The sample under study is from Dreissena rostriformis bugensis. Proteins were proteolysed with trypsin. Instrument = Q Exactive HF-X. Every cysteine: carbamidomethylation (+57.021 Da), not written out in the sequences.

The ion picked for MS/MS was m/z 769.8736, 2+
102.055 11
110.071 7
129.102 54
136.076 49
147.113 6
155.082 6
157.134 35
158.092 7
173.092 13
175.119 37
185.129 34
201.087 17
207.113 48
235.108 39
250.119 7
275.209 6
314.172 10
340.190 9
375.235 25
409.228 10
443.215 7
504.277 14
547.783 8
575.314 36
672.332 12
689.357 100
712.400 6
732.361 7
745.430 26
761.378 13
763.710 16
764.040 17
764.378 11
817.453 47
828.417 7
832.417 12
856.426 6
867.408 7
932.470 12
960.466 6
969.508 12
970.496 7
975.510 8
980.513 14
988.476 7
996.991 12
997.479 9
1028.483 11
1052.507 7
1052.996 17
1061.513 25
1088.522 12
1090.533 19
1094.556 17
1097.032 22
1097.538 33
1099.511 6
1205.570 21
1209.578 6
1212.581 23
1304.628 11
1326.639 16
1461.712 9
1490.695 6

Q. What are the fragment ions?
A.
102.055: imm E
129.102: y1-H2O
136.076: imm Y
147.113: y1
207.113: a2
235.108: b2
275.209: y2
745.430: y6
975.510: y8
1090.533: y9
1205.570: y10
1304.628: y11

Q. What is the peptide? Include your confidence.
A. AYVDDTEPELMKK, probability 99%

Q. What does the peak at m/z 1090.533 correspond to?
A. m/z: 1090.533 | Ion: y9 | Description: the last 9 residues (DTEPELMKK), charge 1+

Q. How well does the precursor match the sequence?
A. Theoretical m/z 769.8740; mass error -0.5 ppm.